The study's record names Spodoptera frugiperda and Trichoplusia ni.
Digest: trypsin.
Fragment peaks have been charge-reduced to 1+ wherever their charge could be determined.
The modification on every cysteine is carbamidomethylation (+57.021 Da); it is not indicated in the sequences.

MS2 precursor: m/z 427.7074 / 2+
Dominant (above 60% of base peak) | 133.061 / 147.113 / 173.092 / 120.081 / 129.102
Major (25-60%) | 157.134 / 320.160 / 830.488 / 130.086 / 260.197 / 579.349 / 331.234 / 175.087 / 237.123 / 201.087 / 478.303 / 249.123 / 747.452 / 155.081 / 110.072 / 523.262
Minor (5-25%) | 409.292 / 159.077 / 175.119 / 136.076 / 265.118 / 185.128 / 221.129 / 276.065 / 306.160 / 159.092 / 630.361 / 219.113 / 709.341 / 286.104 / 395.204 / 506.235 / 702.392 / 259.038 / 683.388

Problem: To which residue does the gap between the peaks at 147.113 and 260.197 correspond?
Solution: A residue mass of 113.084, that of leucine or isoleucine (L/I), matches the observed gap of 113.084.

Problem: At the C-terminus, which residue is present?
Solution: Lysine (K)

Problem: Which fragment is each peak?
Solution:
- imm. F, 120.081
- y1-H2O, 129.102
- y1-NH3, 130.086
- y1, 147.113
- y2, 260.197
- b2, 276.065
- int. TFA, 320.160
- y3, 331.234
- y4, 478.303
- y5, 579.349

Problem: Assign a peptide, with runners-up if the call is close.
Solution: DCTFALK
Estimated probability: 99%
Alternatives: -